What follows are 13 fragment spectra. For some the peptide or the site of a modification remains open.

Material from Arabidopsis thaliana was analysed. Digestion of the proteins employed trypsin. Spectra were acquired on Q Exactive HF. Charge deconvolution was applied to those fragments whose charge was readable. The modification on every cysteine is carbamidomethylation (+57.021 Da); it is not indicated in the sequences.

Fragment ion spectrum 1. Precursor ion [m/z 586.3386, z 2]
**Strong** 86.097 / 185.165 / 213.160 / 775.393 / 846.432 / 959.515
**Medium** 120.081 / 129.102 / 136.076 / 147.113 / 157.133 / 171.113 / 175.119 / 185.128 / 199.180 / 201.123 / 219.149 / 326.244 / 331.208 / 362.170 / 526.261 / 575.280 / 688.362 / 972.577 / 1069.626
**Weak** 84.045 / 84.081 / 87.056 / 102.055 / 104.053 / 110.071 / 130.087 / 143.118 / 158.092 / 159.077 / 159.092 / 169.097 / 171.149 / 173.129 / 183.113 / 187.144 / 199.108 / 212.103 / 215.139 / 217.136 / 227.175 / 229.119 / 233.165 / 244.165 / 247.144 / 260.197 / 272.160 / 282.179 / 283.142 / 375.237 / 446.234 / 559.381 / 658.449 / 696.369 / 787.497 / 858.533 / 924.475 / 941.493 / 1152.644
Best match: VILASLEDGVR
Assignment confidence: 0.99
Mods: none; Monoisotopic mass: 1170.6608 Da; Backbone bonds with an ion: 8 of 10
Fragment annotation:
* 175.119 = y1
* 331.208 = y3
* 446.234 = y4
* 575.280 = y5
* 688.362 = y6
* 775.393 = y7
* 846.432 = y8
* 959.515 = y9
* 213.160 = b2
* 326.244 = b3
* 158.092 = y1-NH3
* 185.165 = a2
* 157.133 = int LA-CO
* 159.077 = int AS
* 173.129 = int SL-CO
* 183.113 = int SL-H2O
* 185.128 = int LA
* 199.180 = int IL-CO
* 201.123 = int SL
* 227.175 = int IL
* 272.160 = int LAS
* 84.045 = imm E-H2O
* 86.097 = imm L/I
* 102.055 = imm E

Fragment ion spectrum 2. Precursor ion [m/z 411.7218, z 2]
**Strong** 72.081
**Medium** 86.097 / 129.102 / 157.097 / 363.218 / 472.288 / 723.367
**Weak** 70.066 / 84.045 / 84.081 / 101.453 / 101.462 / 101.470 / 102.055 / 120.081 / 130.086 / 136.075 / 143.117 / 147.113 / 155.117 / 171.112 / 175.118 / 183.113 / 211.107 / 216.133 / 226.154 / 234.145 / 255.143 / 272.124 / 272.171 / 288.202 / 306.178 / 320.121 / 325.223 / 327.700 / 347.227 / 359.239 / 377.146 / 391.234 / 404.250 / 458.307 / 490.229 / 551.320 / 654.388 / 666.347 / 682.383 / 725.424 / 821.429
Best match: VGDFGLSK
Assignment confidence: 0.99
Mods: none; Monoisotopic mass: 821.4283 Da; Backbone bonds with an ion: 7 of 7
Fragment annotation:
* 147.113 = y1
* 234.145 = y2
* 347.227 = y3
* 404.250 = y4
* 551.320 = y5
* 666.347 = y6
* 723.367 = y7
* 157.097 = b2
* 272.124 = b3
* 130.086 = y1-NH3
* 216.133 = y2-H2O
* 129.102 = a2
* 143.117 = int GL-CO
* 171.112 = int GL
* 320.121 = int GDF
* 377.146 = int GDFG
* 72.081 = imm V
* 84.081 = imm K-NH3
* 86.097 = imm L/I
* 120.081 = imm F

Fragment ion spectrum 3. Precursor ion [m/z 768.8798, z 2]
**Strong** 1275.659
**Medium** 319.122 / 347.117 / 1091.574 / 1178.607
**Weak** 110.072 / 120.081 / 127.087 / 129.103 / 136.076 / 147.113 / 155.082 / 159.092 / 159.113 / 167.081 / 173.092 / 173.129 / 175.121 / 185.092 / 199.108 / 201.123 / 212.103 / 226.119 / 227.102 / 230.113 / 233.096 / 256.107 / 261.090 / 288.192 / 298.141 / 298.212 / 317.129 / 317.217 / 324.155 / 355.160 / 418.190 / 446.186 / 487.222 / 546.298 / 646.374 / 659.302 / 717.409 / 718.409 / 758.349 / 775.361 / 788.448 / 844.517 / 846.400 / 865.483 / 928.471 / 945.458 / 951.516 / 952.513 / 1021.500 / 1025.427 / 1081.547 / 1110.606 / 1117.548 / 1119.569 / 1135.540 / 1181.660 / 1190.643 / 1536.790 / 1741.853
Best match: CWVPETNSFVAVK
Assignment confidence: 0.90
Mods: only the fixed ones; Monoisotopic mass: 1535.7443 Da; Backbone bonds with an ion: 5 of 12
Fragment annotation:
* 147.113 = y1
* 317.217 = y3
* 865.483 = y8
* 1091.574 = y10
* 1190.643 = y11
* 347.117 = b2
* 446.186 = b3
* 129.103 = y1-H2O
* 319.122 = a2
* 418.190 = a3
* 120.081 = imm F
* 159.092 = imm W

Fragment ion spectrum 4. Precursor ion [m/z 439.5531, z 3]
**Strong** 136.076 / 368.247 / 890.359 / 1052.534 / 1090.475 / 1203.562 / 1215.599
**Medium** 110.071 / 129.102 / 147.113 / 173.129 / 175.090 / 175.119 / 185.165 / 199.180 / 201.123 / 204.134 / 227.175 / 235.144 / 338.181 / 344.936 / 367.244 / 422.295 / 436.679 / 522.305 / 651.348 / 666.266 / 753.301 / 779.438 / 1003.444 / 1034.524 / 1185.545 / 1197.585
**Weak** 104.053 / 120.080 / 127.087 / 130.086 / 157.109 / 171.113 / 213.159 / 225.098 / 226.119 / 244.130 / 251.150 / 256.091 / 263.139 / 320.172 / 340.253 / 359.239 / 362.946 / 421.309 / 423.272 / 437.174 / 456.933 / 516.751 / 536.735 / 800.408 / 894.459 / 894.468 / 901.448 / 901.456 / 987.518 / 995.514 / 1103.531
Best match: ILSLHSGCNMGK
Assignment confidence: 0.99
Mods: only the fixed ones; Monoisotopic mass: 1315.6377 Da; Backbone bonds with an ion: 8 of 11
Fragment annotation:
* 147.113 = y1
* 204.134 = y2
* 666.266 = y6
* 753.301 = y7
* 890.359 = y8
* 1003.444 = y9
* 1090.475 = y10
* 1203.562 = y11
* 227.175 = b2
* 129.102 = y1-H2O
* 130.086 = y1-NH3
* 436.679 = y8-H2O++
* 437.174 = y8-NH3++
* 536.735 = y10-H2O++
* 1185.545 = y11-H2O
* 199.180 = a2
* 173.129 = int LS-CO
* 201.123 = int LS
* 225.098 = int HS
* 251.150 = int LH
* 320.172 = int SLH-H2O
* 338.181 = int SLH
* 104.053 = imm M
* 110.071 = imm H

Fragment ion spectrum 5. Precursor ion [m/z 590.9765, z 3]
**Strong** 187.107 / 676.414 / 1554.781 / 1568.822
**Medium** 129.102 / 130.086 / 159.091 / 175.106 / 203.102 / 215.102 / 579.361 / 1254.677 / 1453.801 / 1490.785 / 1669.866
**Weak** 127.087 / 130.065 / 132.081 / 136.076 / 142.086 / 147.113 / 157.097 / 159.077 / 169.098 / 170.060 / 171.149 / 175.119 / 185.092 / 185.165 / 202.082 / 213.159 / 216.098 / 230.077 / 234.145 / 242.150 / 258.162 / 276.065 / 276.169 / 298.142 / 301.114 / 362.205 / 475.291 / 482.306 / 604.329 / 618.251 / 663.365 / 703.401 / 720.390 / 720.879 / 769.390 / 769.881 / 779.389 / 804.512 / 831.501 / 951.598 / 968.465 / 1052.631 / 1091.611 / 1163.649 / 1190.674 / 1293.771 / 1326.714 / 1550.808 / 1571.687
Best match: TTDCLQTFKPPPPLR
Assignment confidence: 0.99
Mods: only the fixed ones; Monoisotopic mass: 1769.9134 Da; Backbone bonds with an ion: 10 of 14
Fragment annotation:
* 175.119 = y1
* 482.306 = y4
* 579.361 = y5
* 676.414 = y6
* 804.512 = y7
* 1052.631 = y9
* 1293.771 = y11
* 1453.801 = y12
* 1568.822 = y13
* 1669.866 = y14
* 203.102 = b2
* 1163.649 = y10-NH3
* 1550.808 = y13-H2O
* 185.092 = b2-H2O
* 175.106 = a2

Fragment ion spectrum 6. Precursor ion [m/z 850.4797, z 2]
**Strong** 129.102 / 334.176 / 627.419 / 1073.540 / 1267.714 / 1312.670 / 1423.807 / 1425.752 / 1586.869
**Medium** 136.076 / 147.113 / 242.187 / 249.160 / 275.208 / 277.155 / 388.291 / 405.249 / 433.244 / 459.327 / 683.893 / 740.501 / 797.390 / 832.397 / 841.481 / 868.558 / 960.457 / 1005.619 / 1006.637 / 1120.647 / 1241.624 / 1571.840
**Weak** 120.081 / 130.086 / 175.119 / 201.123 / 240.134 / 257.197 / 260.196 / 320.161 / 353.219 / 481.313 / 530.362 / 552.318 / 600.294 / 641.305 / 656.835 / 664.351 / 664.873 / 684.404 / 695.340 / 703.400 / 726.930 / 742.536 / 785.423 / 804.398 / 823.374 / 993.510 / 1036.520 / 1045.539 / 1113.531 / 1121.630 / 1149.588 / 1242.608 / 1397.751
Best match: IYGVFDHQLPAALKK
Assignment confidence: 0.99
Mods: none; Monoisotopic mass: 1698.9457 Da; Backbone bonds with an ion: 14 of 14; Protein: Phragmoplastin DRP1C (DRP1C, Q8LF21); Taxon: Arabidopsis thaliana
Fragment annotation:
* 147.113 = y1
* 275.208 = y2
* 388.291 = y3
* 459.327 = y4
* 530.362 = y5
* 627.419 = y6
* 740.501 = y7
* 868.558 = y8
* 1005.619 = y9
* 1120.647 = y10
* 1267.714 = y11
* 683.893 = y12++
* 1423.807 = y13
* 1586.869 = y14
* 277.155 = b2
* 334.176 = b3
* 433.244 = b4
* 695.340 = b6
* 832.397 = b7
* 960.457 = b8
* 1073.540 = b9
* 1241.624 = b11
* 1312.670 = b12
* 656.835 = b12++
* 1425.752 = b13
* 129.102 = y1-H2O
* 130.086 = y1-NH3
* 257.197 = y2-H2O
* 552.318 = y10-NH3++
* 703.400 = y13-H2O++
* 785.423 = y14-NH3++
* 249.160 = a2
* 405.249 = a4
* 804.398 = a7
* 1045.539 = a9
* 1397.751 = a13
* 841.481 = p-H2O++
* 240.134 = int PAA
* 242.187 = int LK
* 320.161 = int YGV
* 353.219 = int LPAA
* 481.313 = int PAALK
* 120.081 = imm F
* 136.076 = imm Y

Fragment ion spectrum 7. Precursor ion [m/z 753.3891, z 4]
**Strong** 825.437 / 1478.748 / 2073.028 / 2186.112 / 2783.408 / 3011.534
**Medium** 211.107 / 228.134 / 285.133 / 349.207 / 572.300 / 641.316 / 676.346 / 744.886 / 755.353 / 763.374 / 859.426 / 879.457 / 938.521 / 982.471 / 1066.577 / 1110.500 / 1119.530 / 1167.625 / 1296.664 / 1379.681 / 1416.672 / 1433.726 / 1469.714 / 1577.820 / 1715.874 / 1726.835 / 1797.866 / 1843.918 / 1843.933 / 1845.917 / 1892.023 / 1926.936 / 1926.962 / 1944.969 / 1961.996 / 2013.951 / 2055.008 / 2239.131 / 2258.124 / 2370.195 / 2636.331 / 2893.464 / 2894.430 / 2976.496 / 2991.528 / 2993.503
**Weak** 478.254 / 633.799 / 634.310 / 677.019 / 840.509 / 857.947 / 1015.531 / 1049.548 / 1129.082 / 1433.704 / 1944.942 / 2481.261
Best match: VQFHQDQVHFLVVHETQLAIYETTK
Assignment confidence: 0.99
Mods: none; Monoisotopic mass: 3009.5349 Da; Backbone bonds with an ion: 18 of 24
Fragment annotation:
* 349.207 = y3
* 478.254 = y4
* 641.316 = y5
* 825.437 = y7
* 938.521 = y8
* 1066.577 = y9
* 1167.625 = y10
* 1296.664 = y11
* 1433.726 = y12
* 1892.023 = y16
* 677.019 = y17+++
* 2636.331 = y22
* 879.457 = y22+++
* 2783.408 = y23
* 228.134 = b2
* 755.353 = b6
* 982.471 = b8
* 1119.530 = b9
* 633.799 = b10++
* 1379.681 = b11
* 1478.748 = b12
* 1577.820 = b13
* 857.947 = b14++
* 572.300 = b14+++
* 1843.918 = b15
* 1944.969 = b16
* 2073.028 = b17
* 2186.112 = b18
* 1129.082 = b19++
* 2370.195 = b20
* 1049.548 = y9-NH3
* 2481.261 = y21-H2O
* 2893.464 = y24-H2O
* 2894.430 = y24-NH3
* 211.107 = b2-NH3
* 1926.962 = b16-H2O
* 2055.008 = b17-H2O
* 2239.131 = b19-H2O
* 285.133 = int FH

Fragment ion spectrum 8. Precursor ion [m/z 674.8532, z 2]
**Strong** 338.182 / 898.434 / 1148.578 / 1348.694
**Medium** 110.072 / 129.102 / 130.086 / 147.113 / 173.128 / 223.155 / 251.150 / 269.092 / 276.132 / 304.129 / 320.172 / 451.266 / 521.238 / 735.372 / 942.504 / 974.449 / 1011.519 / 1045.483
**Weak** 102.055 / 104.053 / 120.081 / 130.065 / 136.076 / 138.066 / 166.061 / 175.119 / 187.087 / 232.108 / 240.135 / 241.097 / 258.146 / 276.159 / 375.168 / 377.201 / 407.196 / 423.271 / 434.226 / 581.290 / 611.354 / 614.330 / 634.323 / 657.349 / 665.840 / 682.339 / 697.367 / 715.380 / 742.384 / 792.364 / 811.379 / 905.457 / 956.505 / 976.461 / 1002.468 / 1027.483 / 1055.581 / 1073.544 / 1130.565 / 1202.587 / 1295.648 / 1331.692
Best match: SLHLYTLNMEK
Assignment confidence: 0.99
Mods: none; Monoisotopic mass: 1347.6857 Da; Backbone bonds with an ion: 9 of 10
Fragment annotation:
* 147.113 = y1
* 276.159 = y2
* 407.196 = y3
* 521.238 = y4
* 634.323 = y5
* 735.372 = y6
* 898.434 = y7
* 1011.519 = y8
* 1148.578 = y9
* 338.182 = b3
* 451.266 = b4
* 614.330 = b5
* 715.380 = b6
* 942.504 = b8
* 1073.544 = b9
* 1202.587 = b10
* 129.102 = y1-H2O
* 130.086 = y1-NH3
* 258.146 = y2-H2O
* 1130.565 = y9-H2O
* 320.172 = b3-H2O
* 697.367 = b6-H2O
* 173.128 = a2
* 423.271 = a4
* 665.840 = p-H2O++
* 1348.694 = p
* 223.155 = int LH-CO
* 251.150 = int LH
* 102.055 = imm E
* 104.053 = imm M
* 110.072 = imm H
* 136.076 = imm Y

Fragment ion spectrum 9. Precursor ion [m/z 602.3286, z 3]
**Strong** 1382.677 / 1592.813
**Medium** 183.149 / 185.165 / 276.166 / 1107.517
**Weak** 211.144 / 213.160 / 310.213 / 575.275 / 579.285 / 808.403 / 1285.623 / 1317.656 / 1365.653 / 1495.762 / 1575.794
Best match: VLPLPQGRPNSAPSDTR
Assignment confidence: 0.90
Mods: none; Monoisotopic mass: 1803.9591 Da; Backbone bonds with an ion: 7 of 16
Fragment annotation:
* 276.166 = y2
* 575.275 = y5
* 579.285 = y11++
* 1285.623 = y12
* 1382.677 = y13
* 1495.762 = y14
* 1592.813 = y15
* 213.160 = b2
* 310.213 = b3
* 1365.653 = y13-NH3
* 1575.794 = y15-NH3
* 185.165 = a2
* 183.149 = int LP-CO
* 211.144 = int LP

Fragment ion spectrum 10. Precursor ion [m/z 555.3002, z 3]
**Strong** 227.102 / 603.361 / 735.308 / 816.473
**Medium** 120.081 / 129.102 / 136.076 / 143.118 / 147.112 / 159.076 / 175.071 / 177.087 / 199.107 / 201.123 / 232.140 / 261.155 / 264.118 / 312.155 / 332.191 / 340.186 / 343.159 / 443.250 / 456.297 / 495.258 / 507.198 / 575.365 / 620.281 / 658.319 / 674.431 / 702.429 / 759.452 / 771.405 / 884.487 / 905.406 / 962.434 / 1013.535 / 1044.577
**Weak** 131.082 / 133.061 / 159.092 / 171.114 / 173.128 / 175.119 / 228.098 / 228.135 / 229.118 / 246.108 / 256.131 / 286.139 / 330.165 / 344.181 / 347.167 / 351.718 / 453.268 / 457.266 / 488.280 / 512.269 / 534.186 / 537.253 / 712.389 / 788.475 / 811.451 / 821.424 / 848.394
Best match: RIVSFVGGIDLCDGR
Assignment confidence: 0.45
Competing matches: RIVSFVGGLDLCDGR (confidence 0.45)
Fragment annotation, taking the likeliest candidate:
* 175.119 = y1
* 232.140 = y2
* 347.167 = y3
* 507.198 = y4
* 620.281 = y5
* 735.308 = y6
* 848.394 = y7
* 905.406 = y8
* 962.434 = y9
* 456.297 = b4
* 603.361 = b5
* 702.429 = b6
* 351.718 = b6++
* 759.452 = b7
* 816.473 = b8
* 1044.577 = b10
* 575.365 = a5
* 674.431 = a6
* 788.475 = a8
* 143.118 = int GI-CO
* 171.114 = int GI
* 201.123 = int ID-CO
* 228.135 = int GGI
* 229.118 = int ID
* 286.139 = int GID
* 343.159 = int GGID
* 120.081 = imm F

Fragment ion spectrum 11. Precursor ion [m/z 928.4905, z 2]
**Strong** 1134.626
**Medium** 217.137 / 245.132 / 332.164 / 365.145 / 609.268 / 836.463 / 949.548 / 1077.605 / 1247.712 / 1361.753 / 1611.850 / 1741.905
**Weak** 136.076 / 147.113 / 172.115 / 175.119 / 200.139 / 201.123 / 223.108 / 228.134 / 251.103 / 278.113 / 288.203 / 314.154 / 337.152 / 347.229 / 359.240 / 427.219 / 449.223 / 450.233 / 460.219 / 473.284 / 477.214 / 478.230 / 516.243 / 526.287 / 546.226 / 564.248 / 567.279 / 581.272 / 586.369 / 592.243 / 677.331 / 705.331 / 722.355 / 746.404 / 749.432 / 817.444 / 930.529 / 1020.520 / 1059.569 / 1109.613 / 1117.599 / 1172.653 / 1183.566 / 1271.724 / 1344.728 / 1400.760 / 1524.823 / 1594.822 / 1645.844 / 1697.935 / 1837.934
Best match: MISYNIGQISYLNALR
Assignment confidence: 0.99
Mods: none; Monoisotopic mass: 1854.9662 Da; Backbone bonds with an ion: 14 of 15
Fragment annotation:
* 175.119 = y1
* 288.203 = y2
* 359.240 = y3
* 473.284 = y4
* 586.369 = y5
* 749.432 = y6
* 836.463 = y7
* 949.548 = y8
* 1077.605 = y9
* 1134.626 = y10
* 1247.712 = y11
* 1361.753 = y12
* 1524.823 = y13
* 1611.850 = y14
* 245.132 = b2
* 332.164 = b3
* 609.268 = b5
* 722.355 = b6
* 1020.520 = b9
* 1117.599 = y10-NH3
* 1344.728 = y12-NH3
* 1594.822 = y14-NH3
* 314.154 = b3-H2O
* 477.214 = b4-H2O
* 592.243 = b5-NH3
* 705.331 = b6-NH3
* 217.137 = a2
* 581.272 = a5
* 200.139 = int NI-CO
* 201.123 = int IS
* 223.108 = int SY-CO
* 228.134 = int NI
* 251.103 = int SY
* 278.113 = int YN
* 365.145 = int SYN
* 478.230 = int ISYN
* 136.076 = imm Y

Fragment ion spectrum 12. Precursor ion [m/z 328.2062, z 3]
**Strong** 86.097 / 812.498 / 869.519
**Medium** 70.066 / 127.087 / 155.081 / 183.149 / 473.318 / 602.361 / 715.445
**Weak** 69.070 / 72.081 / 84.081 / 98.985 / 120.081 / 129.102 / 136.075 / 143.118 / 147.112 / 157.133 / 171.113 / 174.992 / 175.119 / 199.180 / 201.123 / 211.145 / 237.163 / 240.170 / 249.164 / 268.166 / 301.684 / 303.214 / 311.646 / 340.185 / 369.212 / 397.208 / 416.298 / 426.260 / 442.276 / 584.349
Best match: IGPIEGLKR
Assignment confidence: 0.99
Mods: none; Monoisotopic mass: 981.5971 Da; Backbone bonds with an ion: 8 of 8
Fragment annotation:
* 175.119 = y1
* 303.214 = y2
* 416.298 = y3
* 473.318 = y4
* 237.163 = y4++
* 602.361 = y5
* 301.684 = y5++
* 715.445 = y6
* 812.498 = y7
* 869.519 = y8
* 171.113 = b2
* 268.166 = b3
* 584.349 = y5-H2O
* 426.260 = y8-H2O++
* 143.118 = a2
* 240.170 = a3
* 127.087 = int GP-CO
* 155.081 = int GP
* 183.149 = int PI-CO
* 211.145 = int PI
* 340.185 = int PIE
* 397.208 = int GPIE
* 70.066 = imm P
* 84.081 = imm K-NH3
* 86.097 = imm L/I

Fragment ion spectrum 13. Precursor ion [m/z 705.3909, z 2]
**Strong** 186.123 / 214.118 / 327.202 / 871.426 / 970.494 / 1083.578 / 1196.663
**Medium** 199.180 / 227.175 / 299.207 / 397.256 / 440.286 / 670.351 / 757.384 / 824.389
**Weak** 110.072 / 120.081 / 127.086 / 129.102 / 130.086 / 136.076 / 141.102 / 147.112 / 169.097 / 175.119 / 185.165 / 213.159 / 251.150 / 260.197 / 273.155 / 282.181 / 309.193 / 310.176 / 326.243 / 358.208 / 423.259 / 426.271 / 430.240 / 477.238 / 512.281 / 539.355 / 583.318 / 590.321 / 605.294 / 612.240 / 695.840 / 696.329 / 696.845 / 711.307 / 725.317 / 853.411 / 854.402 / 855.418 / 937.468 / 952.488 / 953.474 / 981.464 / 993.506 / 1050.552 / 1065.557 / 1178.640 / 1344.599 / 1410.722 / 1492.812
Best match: NVLLVNSSADHLK
Assignment confidence: 0.99
Mods: none; Monoisotopic mass: 1408.7674 Da; Backbone bonds with an ion: 11 of 12; Protein: Serine/threonine-protein kinase VIK (VIK, Q9XI87); Taxon: Arabidopsis thaliana
Fragment annotation:
* 147.112 = y1
* 260.197 = y2
* 397.256 = y3
* 512.281 = y4
* 583.318 = y5
* 670.351 = y6
* 757.384 = y7
* 871.426 = y8
* 970.494 = y9
* 1083.578 = y10
* 1196.663 = y11
* 214.118 = b2
* 327.202 = b3
* 440.286 = b4
* 539.355 = b5
* 129.102 = y1-H2O
* 130.086 = y1-NH3
* 853.411 = y8-H2O
* 854.402 = y8-NH3
* 952.488 = y9-H2O
* 953.474 = y9-NH3
* 477.238 = y9-NH3++
* 590.321 = y11-NH3++
* 309.193 = b3-H2O
* 310.176 = b3-NH3
* 423.259 = b4-NH3
* 186.123 = a2
* 299.207 = a3
* 185.165 = int VL-CO
* 199.180 = int LL-CO
* 213.159 = int VL
* 227.175 = int LL
* 251.150 = int HL
* 326.243 = int VLL
* 110.072 = imm H